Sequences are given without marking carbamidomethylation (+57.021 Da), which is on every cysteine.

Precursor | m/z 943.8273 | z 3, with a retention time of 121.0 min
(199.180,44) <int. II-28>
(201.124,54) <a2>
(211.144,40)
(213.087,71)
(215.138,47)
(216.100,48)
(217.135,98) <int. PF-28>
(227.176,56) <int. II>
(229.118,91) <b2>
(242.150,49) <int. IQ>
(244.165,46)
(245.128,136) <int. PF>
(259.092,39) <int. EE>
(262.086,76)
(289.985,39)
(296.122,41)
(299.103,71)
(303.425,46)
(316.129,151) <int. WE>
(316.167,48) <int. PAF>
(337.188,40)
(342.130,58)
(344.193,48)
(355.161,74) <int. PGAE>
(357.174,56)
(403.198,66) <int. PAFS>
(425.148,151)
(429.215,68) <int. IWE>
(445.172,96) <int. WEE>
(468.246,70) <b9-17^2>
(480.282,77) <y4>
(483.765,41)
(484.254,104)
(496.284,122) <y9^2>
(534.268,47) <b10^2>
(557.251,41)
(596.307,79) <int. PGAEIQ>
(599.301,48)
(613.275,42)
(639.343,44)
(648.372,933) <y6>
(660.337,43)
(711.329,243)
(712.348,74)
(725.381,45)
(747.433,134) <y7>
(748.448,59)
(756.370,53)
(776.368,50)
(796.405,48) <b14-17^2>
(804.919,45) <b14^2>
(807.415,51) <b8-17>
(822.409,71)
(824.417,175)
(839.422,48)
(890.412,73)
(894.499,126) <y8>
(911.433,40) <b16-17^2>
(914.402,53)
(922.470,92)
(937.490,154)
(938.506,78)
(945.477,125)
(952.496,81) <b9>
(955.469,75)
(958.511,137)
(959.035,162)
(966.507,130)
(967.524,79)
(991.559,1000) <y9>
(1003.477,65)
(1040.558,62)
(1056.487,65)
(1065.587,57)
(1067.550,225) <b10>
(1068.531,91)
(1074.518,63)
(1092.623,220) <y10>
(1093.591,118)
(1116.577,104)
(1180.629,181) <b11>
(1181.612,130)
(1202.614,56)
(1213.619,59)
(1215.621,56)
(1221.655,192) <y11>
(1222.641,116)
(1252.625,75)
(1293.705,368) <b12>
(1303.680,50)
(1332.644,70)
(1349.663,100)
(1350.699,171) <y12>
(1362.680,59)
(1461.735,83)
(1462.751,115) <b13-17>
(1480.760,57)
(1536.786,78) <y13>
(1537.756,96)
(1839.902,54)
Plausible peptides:
1. DLKPGAEIQDIIWEETPFVPAFSVK (prob. 98%)
Molecular formula: C133H201N29O39
Theoretical neutral mass: 2828.4636 Da
Error: -1.3 ppm
Bond coverage: 13 of 24
Protein: Lipoprotein (BATR1942_09275, A0ABN3ZA50)
Precursor neutral mass: 2828.460 Da

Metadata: Derived from Bacillus atrophaeus ATCC 9372. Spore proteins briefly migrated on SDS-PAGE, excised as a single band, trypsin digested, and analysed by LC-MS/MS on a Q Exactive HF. Experimental condition: strain: ATCC 9372; material: spores; extract: SDS-PAGE single band, trypsin digest. Cleavage enzyme: trypsin. Measured on Q Exactive HF.